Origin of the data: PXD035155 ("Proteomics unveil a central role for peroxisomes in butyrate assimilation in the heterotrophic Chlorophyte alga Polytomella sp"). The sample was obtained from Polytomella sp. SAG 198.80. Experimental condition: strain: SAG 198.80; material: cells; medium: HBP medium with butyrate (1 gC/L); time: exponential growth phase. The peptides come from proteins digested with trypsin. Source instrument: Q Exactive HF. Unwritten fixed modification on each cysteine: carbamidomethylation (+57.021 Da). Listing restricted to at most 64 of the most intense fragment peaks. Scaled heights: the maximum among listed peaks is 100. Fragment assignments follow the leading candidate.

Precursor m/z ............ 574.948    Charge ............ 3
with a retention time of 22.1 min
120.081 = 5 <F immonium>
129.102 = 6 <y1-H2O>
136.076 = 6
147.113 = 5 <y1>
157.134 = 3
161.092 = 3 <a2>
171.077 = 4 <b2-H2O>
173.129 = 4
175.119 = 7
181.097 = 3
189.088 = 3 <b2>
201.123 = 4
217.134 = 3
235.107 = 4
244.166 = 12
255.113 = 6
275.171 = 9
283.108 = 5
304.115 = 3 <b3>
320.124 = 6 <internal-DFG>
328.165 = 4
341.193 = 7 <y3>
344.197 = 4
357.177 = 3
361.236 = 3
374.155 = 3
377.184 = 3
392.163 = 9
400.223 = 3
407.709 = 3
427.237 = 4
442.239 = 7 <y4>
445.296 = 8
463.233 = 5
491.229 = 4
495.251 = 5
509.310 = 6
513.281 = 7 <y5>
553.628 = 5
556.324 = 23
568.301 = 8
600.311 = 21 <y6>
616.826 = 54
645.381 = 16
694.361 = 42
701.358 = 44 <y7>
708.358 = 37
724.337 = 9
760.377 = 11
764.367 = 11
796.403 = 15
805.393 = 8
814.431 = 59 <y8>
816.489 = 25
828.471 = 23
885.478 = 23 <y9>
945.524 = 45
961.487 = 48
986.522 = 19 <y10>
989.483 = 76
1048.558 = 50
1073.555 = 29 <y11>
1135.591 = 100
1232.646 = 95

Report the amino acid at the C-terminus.
Residue: lysine (K).

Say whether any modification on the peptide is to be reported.
No, none.

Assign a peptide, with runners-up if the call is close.
STDFGAASTALTSATHGK
Reliability: 0.99

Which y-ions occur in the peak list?
y1, y3, y4, y5, y6, y7, y8, y9, y10 and y11.